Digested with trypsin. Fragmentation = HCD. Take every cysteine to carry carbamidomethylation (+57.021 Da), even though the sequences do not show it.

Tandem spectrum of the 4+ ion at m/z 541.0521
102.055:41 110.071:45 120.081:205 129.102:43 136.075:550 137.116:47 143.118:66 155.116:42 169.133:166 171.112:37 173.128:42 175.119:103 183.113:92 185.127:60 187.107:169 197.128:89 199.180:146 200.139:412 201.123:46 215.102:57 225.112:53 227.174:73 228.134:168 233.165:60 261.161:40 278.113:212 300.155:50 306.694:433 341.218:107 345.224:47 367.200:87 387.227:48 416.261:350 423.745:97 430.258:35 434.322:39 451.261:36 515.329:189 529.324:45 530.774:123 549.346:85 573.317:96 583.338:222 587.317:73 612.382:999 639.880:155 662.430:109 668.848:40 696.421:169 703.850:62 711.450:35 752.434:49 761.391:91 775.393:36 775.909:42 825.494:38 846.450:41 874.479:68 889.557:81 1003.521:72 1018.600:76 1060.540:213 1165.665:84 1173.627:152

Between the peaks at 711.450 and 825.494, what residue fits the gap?
The interval measures 114.044 and matches asparagine (N), residue mass 114.043.

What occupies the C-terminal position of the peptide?
Arginine [R].

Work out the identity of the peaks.
102.055 (immonium E), 136.075 (immonium Y), 143.118 (internal GI-CO), 169.133 (internal VP-CO), 171.112 (internal GI), 175.119 (y1), 187.107 (a2), 197.128 (internal VP), 215.102 (b2), 278.113 (internal NY), 300.155 (internal LEG), 306.694 (y6^2), 341.218 (internal VAAV), 345.224 (y3), 416.261 (y4), 515.329 (y5), 530.774 (b9^2), 587.317 (b10^2), 612.382 (y6), 668.848 (b11^2), 711.450 (y7), 761.391 (b6), 825.494 (y8), 874.479 (b7), 1003.521 (b8), 1060.540 (b9), 1173.627 (b10)

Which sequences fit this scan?
#1 VDLRNYLEGIYNVPVAAVR: 0.99

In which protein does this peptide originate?
Large ribosomal subunit protein uL23m (MRPL23, Q16540), residues 51 to 69.

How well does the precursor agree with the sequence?
The calculated m/z equals 541.0496; accordingly, the error equals +4.7 ppm.

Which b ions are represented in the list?
b2, b6, b7, b8, b9, b10 and b11.